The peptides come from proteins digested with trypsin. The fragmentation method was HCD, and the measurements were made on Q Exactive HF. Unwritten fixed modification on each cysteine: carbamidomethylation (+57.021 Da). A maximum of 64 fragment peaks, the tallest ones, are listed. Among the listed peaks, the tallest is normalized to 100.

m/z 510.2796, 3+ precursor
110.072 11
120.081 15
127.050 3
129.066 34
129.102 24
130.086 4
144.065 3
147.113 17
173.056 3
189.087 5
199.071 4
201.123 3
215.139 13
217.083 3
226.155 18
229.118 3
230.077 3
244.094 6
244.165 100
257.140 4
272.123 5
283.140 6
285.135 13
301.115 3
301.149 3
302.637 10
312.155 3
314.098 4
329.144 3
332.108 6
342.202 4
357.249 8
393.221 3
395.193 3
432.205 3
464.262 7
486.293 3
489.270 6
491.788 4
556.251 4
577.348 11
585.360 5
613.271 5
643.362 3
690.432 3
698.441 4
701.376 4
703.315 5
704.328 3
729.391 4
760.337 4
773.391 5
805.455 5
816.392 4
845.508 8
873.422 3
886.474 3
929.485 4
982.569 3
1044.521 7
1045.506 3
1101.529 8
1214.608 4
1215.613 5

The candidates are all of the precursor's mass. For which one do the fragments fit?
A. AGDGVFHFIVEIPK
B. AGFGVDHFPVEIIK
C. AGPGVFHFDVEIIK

Answer: A

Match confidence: 0.99
Annotation: 147.113 -> y1 | 244.165 -> y2 | 357.249 -> y3 | 486.293 -> y4 | 585.360 -> y5 | 698.441 -> y6 | 845.508 -> y7 | 982.569 -> y8 | 491.788 -> y8^2 | 643.362 -> y11^2 | 729.391 -> y13^2 | 129.066 -> b2 | 244.094 -> b3 | 301.115 -> b4 | 129.102 -> y1-H2O | 130.086 -> y1-NH3 | 226.155 -> y2-H2O | 173.056 -> int(GD) | 201.123 -> int(VE-CO) | 229.118 -> int(VE) | 230.077 -> int(GDG) | 257.140 -> int(FH-CO) | 272.123 -> int(DGV) | 285.135 -> int(FH) | 329.144 -> int(GDGV) | 342.202 -> int(IVE) | 432.205 -> int(FHF) | 489.270 -> int(FIVE) | 110.072 -> imm H | 120.081 -> imm F
Likely interfering peptide: DTDILAAFR, charge 2, m/z 511.27; its peaks: 217.083 -> b2 | 332.108 -> b3 | 393.221 -> y3 | 464.262 -> y4 | 577.348 -> y5 | 690.432 -> y6 | 805.455 -> y7